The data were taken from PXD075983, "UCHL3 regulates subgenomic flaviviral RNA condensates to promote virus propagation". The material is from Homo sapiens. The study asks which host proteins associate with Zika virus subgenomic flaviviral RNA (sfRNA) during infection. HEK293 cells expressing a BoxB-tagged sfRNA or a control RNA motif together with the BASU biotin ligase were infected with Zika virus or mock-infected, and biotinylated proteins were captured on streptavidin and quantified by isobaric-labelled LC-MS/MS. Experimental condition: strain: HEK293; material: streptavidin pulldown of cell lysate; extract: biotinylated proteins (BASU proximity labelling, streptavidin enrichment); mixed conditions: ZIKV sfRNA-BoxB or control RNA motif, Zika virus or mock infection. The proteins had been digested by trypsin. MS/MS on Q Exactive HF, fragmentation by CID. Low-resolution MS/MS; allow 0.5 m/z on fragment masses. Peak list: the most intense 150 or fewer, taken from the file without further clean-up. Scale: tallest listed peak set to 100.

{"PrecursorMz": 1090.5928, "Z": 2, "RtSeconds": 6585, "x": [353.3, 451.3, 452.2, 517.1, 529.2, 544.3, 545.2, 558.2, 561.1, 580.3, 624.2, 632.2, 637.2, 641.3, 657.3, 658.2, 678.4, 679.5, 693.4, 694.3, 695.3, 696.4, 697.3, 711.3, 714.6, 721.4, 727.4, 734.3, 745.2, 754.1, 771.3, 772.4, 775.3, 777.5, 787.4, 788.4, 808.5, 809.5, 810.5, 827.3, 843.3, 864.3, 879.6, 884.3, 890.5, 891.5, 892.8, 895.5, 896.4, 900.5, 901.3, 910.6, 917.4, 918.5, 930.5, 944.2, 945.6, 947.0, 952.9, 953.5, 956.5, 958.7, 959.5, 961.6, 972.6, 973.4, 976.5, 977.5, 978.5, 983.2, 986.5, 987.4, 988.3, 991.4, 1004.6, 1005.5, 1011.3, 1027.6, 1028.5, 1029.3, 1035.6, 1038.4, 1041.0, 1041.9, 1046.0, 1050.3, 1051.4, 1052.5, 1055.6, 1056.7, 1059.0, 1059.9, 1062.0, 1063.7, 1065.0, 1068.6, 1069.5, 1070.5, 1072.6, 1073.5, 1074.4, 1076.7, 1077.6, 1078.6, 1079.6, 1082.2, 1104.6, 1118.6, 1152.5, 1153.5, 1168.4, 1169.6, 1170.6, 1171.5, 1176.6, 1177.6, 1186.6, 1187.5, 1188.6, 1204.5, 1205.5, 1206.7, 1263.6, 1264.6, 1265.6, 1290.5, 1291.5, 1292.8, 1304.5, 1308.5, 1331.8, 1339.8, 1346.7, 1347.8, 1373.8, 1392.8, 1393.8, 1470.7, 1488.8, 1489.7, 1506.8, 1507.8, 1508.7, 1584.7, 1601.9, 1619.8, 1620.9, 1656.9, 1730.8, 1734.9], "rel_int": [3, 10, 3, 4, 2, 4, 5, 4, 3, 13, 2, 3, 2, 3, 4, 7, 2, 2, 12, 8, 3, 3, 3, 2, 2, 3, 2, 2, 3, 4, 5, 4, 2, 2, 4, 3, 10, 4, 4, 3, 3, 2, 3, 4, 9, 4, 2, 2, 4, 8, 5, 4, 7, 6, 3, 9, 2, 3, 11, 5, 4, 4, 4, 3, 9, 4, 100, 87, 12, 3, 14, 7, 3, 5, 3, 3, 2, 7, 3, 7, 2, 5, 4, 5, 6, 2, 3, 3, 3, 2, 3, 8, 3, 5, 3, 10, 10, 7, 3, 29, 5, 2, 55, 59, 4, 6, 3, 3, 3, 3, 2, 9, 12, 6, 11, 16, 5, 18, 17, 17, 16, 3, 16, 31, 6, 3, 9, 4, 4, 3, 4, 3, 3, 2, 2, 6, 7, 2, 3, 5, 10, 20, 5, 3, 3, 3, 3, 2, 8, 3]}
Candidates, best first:
#1 LYIGNLNESVTPADLEK(+304.21) (prob. 99%)
Mods: a TMTpro tag on K17 | Error: +0.6 ppm | Matched intensity: 33% | Cleavages seen: 13 of 16 | Measured neutral mass: 2179.171 Da | Residues the ladder does not order: L1-Y2, I3-N5
Peak annotations: y1 451.3; y1 iso1 452.2; b5-NH3 544.3; y2 580.3; b6-NH3 657.3; y3 693.4; b7-NH3 771.3; y4 808.5; y4 iso1 809.5; y5 879.6; b8-NH3 900.5; b8-NH3 iso1 901.3; b8 917.4; y15++ 952.9; y6-NH3 959.5; y6 976.5; b9-H2O 986.5; b9 1004.6; y7 1077.6; y8 1176.6; b11-H2O 1186.6; b11-NH3 1187.5; b11 1204.5; y9 1263.6; y10 1392.8; b14-NH3 1470.7; y11-H2O 1488.8; y11 1506.8; y12-H2O 1601.9; y12 1619.8; y12 iso1 1620.9